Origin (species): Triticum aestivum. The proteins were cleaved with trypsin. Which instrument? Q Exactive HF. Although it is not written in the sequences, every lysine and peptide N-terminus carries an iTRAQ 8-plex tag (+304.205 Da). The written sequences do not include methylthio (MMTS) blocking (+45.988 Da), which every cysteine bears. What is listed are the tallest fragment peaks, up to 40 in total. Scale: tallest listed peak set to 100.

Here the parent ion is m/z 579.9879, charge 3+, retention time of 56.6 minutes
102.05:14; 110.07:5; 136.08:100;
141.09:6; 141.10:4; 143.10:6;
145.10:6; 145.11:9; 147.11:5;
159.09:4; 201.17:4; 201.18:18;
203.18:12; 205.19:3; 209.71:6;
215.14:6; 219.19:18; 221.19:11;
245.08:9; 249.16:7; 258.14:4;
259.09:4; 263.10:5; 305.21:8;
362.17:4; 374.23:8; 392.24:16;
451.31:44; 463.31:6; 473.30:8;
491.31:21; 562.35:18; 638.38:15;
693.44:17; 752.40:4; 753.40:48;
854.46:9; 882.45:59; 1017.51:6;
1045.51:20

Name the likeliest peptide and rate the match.
1) SVFDEYLEK: very strong

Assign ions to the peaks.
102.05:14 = imm. E; 110.07:5 = unknown; 136.08:100 = imm. Y;
141.09:6 = unknown; 141.10:4 = unknown; 143.10:6 = unknown;
145.10:6 = unknown; 145.11:9 = unknown; 147.11:5 = unknown;
159.09:4 = unknown; 201.17:4 = unknown; 201.18:18 = unknown;
203.18:12 = unknown; 205.19:3 = unknown; 209.71:6 = unknown;
215.14:6 = unknown; 219.19:18 = unknown; 221.19:11 = unknown;
245.08:9 = DE internal; 249.16:7 = unknown; 258.14:4 = unknown;
259.09:4 = unknown; 263.10:5 = FD internal; 305.21:8 = unknown;
362.17:4 = VFD internal; 374.23:8 = unknown; 392.24:16 = b1;
451.31:44 = y1; 463.31:6 = a2; 473.30:8 = b2-H2O;
491.31:21 = b2; 562.35:18 = y2-H2O; 638.38:15 = b3;
693.44:17 = y3; 752.40:4 = unknown; 753.40:48 = b4;
854.46:9 = a5; 882.45:59 = b5; 1017.51:6 = a6;
1045.51:20 = b6

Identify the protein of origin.
Photosystem I reaction center subunit N, chloroplastic (CAMPLR22A2D_LOCUS1000, A0A9R1EPY3), residues 61 to 69; it is shared, with other genes numbering 2.